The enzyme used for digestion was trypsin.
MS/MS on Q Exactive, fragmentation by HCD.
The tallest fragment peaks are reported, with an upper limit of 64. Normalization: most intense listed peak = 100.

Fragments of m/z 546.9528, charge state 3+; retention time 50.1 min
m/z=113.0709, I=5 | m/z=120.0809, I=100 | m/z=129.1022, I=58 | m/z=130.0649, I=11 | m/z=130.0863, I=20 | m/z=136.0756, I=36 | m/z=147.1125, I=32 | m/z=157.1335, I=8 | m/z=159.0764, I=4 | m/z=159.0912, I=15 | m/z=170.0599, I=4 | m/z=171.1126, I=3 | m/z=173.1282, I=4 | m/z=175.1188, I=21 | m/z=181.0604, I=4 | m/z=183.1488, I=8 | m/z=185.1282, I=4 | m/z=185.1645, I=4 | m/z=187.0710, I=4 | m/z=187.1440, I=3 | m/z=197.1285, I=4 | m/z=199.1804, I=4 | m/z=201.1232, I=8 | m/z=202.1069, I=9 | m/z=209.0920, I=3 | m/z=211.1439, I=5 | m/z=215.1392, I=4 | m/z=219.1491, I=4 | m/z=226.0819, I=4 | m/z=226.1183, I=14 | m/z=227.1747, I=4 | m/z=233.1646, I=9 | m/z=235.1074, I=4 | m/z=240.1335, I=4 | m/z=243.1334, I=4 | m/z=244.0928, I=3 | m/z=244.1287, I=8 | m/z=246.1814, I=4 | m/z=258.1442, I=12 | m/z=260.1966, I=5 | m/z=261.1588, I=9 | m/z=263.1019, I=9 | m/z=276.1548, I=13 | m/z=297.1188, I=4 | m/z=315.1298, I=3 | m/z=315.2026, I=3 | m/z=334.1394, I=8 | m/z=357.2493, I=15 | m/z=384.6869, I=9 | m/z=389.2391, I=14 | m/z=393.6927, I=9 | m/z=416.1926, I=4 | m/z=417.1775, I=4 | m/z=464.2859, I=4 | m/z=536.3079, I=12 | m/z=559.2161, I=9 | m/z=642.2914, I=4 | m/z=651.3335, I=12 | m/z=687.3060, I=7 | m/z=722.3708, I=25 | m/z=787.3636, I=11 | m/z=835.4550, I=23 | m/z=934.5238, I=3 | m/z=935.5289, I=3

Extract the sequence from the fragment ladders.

The 3+ precursor at m/z 546.9528 corresponds to a neutral mass of 1637.837 Da.

The y ladder begins at 19.018 (water plus a proton) and is read from the C-terminus:
y1 147.1125: +128.0947 = K
y2 276.1548: +129.0423 = E
y3 389.2391: +113.0843 = L/I
y4 536.3079: +147.0688 = F
y5 651.3335: +115.0256 = D
y6 722.3708: +71.0373 = A
y7 835.4550: +113.0842 = L/I
y8 934.5238: +99.0688 = V
Remainder from the last y ion to MH+: 704.32 = residues left unassigned

b series, read from the N-terminus, beginning at a proton (1.007):
b2 244.0928: +243.0855 = possibly D + Q, or E + N, or G + W (order not shown)
b3 315.1298: +71.0370 = A

Joining the ladders at b 315.1298 and y 934.5238: 390.20 = residues left unassigned

Together the steps give [243.0855 Da]A[390.20 Da]VLADFLEK, with each open stretch written as its mass. Mass does not tell L from I, so L stands for either.

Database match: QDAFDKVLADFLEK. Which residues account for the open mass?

The gap of 243.0855 is QD, calculated 243.086.
The gap of 390.20 is FDK, calculated 390.190.
The whole peptide comes to 1637.830 Da, against 1637.837 measured.

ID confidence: near certain, 99%
Peak annotations: 120.0809 [immonium F] | 129.1022 [y1-H2O] | 147.1125 [y1] | 722.3708 [y6] | 835.4550 [y7] | 130.0863 [y1-NH3] | 389.2391 [y3] | 276.1548 [y2] | 536.3079 [y4] | 258.1442 [y2-H2O] | 651.3335 [y5] | 787.3636 [b7-NH3] | 559.2161 [b5-H2O] | 263.1019 [internal FD] | 233.1646 [internal FL-CO] | 393.6927 [b7-H2O^2+] | 261.1588 [internal FL] | 334.1394 [internal DAF] | 244.1287 [internal DK] | 157.1335 [internal LA-CO] | 687.3060 [b6-H2O] | 297.1188 [b3-H2O] | 215.1392 [internal LE-CO] | 243.1334 [internal LE] | 187.0710 [internal DA] | 185.1282 [internal LA] | 159.0764 [internal DA-CO] | 226.0819 [b2-H2O] | 235.1074 [internal FD-CO] | 935.5289 [y8 isotope] | 244.0928 [b2] | 934.5238 [y8] | 315.1298 [b3]